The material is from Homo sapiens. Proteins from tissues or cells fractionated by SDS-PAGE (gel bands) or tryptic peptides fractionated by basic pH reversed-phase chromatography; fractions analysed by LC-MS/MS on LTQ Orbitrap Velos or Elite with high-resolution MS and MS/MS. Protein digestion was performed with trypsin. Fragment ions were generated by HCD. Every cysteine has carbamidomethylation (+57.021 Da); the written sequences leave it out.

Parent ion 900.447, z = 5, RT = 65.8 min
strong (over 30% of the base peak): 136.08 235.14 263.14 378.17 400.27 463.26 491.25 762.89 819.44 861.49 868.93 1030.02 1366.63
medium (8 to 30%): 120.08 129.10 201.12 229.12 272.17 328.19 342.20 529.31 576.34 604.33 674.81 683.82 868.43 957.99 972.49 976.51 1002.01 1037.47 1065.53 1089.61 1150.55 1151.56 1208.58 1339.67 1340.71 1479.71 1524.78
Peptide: YVDILPYDYNRVELSEINGDAGSNYINASYIDGFKEPRK
Match confidence: high, 90%
Elemental formula: C202H301N51O66 | Calculated monoisotopic mass: 4497.1765 Da | Share of listed intensity explained: 82% | Source protein: Receptor-type tyrosine-protein phosphatase C (PTPRC, P08575) | Precursor neutral mass: 4497.199 Da
Fragment ions:
400.27	y3
529.31	y4
861.49	y7
1089.61	y9
1524.78	y13
762.89	y13++
819.44	y14++
957.99	y16++
1030.02	y18++
1065.53	y19++
1151.56	y21++
1208.58	y22++
263.14	b2
378.17	b3
491.25	b4
604.33	b5
129.10	y1-H2O
868.43	b14-H2O++
868.93	b14-NH3++
235.14	a2
463.26	a4
576.34	a5
201.12	int(LS)
229.12	int(DI)
328.19	int(VDI)
342.20	int(DIL)
120.08	imm F
136.08	imm Y